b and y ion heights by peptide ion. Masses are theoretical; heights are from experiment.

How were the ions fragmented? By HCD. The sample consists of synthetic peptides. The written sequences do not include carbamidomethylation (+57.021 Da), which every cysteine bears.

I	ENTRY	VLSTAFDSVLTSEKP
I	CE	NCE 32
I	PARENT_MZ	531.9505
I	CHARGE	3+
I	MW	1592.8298
m/z;Relative intensity;Ion
116.071;0.71;y1
187.108;0.07;y3(2+)
213.160;1.00;b2
244.166;0.27;y2
300.192;0.11;b3
373.208;0.09;y3
460.240;0.12;y4
472.277;0.11;b5
561.288;0.27;y5
674.372;0.28;y6
734.372;0.07;b7
821.404;0.06;b8
860.472;0.07;y8
975.499;0.13;y9
1122.568;0.17;y10
1193.605;0.10;y11

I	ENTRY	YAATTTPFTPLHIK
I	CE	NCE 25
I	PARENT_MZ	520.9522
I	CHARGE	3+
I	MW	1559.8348
m/z;Relative intensity;Ion
147.113;0.07;y1
235.108;0.63;b2
260.197;0.04;y2
304.200;0.22;y5(2+)
306.145;0.12;b3
354.724;0.14;y6(2+)
397.256;0.08;y3
407.193;0.06;b4
476.784;1.00;y8(2+)
508.240;0.03;b5
510.340;0.04;y4
527.308;0.17;y9(2+)
577.832;0.06;y10(2+)
607.393;0.87;y5
609.288;0.10;b6
628.356;0.12;y11(2+)
663.874;0.44;y12(2+)
699.393;0.16;y13(2+)
706.341;0.04;b7
708.440;0.45;y6
853.409;0.05;b8
855.509;0.20;y7
952.561;0.78;y8
1053.609;0.07;y9
1154.657;0.04;y10

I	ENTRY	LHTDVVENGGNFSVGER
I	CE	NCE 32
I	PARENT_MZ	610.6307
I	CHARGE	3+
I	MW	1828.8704
m/z;Relative intensity;Ion
175.119;0.23;y1
251.150;0.34;b2
352.198;0.04;b3
361.183;0.50;y3
460.251;0.46;y4
467.225;0.14;b4
483.238;0.02;b9(2+)
547.283;1.00;y5
566.293;0.56;b5
665.362;0.44;b6
694.352;0.48;y6
794.404;0.23;b7
808.395;0.40;y7
865.416;0.20;y8
908.447;0.03;b8
922.438;0.24;y9
965.469;0.07;b9
1022.490;0.05;b10
1036.481;0.11;y10
1136.533;0.08;b11
1165.523;0.04;y11